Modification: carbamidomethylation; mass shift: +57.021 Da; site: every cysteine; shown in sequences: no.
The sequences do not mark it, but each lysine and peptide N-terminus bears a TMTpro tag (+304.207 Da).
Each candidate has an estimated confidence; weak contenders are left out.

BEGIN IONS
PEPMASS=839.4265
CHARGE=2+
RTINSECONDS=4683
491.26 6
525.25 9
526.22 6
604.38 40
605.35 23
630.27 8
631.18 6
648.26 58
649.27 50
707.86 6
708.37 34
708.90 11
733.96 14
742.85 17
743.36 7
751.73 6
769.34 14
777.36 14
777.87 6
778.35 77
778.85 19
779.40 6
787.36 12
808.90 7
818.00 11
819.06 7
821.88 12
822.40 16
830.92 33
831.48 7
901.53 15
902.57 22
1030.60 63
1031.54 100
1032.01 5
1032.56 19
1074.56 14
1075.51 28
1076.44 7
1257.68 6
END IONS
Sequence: ADIPSLEPEGTSAS
Reliability: highly likely
Mods: only the fixed ones
Theoretical neutral mass: 1676.8430 Da
Mass error: -2.7 ppm
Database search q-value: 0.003
Protein match: Endonuclease 8-like 1 (NEIL1, Q96FI4)
Residues: 377-390
Taxon: Homo sapiens
Observed mass: 1676.838 Da
Order taken from the database: A1-D2, P4-L6, P8-S14
Identified fragments: y7 (648.26), y8 (777.36), y11 (1074.56), b2 (491.26), b3 (604.38), b6 (901.53), b7 (1030.60), y7-H2O (630.27), parent-H2O(2+) (830.92)

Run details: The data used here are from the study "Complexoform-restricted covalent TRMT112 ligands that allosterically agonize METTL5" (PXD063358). In terms of species, the sample is from Homo sapiens. Sample conditions: strain: Ramos; material: cells; extract: streptavidin enrichment of probe-labelled proteins (protein-directed ABPP); method: TMT multiplex, MS3, Orbitrap; multiplexed conditions: DMSO or competitors FWG-1A, FWG-1B, FWG-2A, FWG-2B (50 µM, 3 h) followed by alkyne probes FWG-3A, FWG-3B, FWG-4A, FWG-4B (10 µM, 1 h); fraction: 04. The proteins had been digested by trypsin. Fragment ions were generated by CID. Fragment m/z values are accurate only to about 0.5.